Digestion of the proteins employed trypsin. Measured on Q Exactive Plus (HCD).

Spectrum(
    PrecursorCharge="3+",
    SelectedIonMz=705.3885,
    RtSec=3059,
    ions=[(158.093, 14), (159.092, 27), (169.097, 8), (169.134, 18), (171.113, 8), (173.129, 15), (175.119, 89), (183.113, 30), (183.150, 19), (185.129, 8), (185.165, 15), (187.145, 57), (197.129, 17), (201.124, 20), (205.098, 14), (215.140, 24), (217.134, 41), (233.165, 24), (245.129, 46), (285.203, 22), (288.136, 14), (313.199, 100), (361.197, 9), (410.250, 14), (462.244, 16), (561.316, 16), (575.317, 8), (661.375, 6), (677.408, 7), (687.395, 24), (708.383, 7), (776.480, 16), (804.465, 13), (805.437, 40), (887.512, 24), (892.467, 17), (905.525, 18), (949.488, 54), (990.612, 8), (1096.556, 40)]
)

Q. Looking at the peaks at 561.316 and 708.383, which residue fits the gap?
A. Subtraction gives 147.067, which matches the residue mass of phenylalanine (F) (147.068).

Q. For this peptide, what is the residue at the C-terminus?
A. Arginine, symbol R.

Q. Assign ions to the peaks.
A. {"y1 +R": 175.119, "y2 +W": 361.197, "y3 +T": 462.244, "y4 +V": 561.316, "y5 +F": 708.383, "y6 +P": 805.437, "y7 +S": 892.467, "y8 +G": 949.488, "y9 +F": 1096.556, "b3 +RGV": 313.199, "b4 +P": 410.250, "b8": 804.465, "b9 +T": 905.525, "y1-NH3": 158.093, "b7-H2O": 687.395, "b9-H2O": 887.512, "a3": 285.203, "a8": 776.480, "internal VP-CO": 169.134, "internal TV-CO": 173.129, "internal TV-H2O": 183.113, "internal TL-CO": 187.145, "internal VP": 197.129, "internal TV": 201.124, "internal FG": 205.098, "internal TL": 215.140, "internal PF-CO": 217.134, "internal PF": 245.129, "internal TW": 288.136, "immonium W": 159.092}

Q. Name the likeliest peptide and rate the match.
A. RGVPPPTVTLFGSPFVTWR (confident)

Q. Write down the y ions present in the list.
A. y1, y2, y3, y4, y5, y6, y7, y8 and y9.

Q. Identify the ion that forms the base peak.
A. m/z 313.199, ion b3, the first 3 residues (RGV), charge 1+.

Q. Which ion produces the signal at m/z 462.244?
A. The peak at m/z 462.244 is the ion y3, which here means the last 3 residues (TWR), charge 1+.